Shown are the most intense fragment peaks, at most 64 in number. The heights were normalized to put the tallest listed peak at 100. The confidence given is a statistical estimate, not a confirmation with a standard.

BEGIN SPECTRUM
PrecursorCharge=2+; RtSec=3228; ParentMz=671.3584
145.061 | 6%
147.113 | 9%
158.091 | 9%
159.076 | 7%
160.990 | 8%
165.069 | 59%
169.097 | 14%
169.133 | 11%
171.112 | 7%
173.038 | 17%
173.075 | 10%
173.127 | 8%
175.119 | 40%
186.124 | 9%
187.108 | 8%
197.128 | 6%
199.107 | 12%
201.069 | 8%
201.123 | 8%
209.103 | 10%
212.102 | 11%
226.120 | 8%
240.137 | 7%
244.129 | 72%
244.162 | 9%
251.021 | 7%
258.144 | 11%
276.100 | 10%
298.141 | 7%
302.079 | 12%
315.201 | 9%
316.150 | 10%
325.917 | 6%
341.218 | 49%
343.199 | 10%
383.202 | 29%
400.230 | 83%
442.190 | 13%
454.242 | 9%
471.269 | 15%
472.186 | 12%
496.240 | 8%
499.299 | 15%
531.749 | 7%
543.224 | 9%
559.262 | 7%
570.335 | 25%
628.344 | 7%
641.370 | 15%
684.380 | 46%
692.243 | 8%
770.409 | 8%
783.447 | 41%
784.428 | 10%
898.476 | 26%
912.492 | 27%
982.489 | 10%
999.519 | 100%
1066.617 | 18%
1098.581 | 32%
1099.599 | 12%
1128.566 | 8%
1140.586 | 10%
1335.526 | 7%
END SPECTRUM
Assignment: SGVVSEVNAVPGAR [confident]
Modifications: none
Monoisotopic mass: 1340.7048 Da
Precursor mass error: -1.9 ppm
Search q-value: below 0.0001
Stretches of unproven order: S1-G2, P11-A13
Fragment matches:
b2 145.061
y1-NH3 158.091
internal VS-H2O 169.097
internal VP-CO 169.133
internal AV 171.112
y1 175.119
internal VS 187.108
internal VP 197.128
b3-H2O 226.120
b3 244.129
internal VSE-H2O 298.141
a4 315.201
internal VSE 316.150
b4 343.199
y4-NH3 383.202
y4 400.230
y5 499.299
y6 570.335
y7 684.380
y8 783.447
y9 912.492
y10-NH3 982.489
y10 999.519
y11 1098.581

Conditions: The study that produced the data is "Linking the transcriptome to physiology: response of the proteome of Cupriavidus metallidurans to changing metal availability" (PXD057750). Sample organism: Cupriavidus metallidurans CH34. Digestion protease: trypsin. Spectra from Orbitrap Exploris 480, fragmentation method HCD.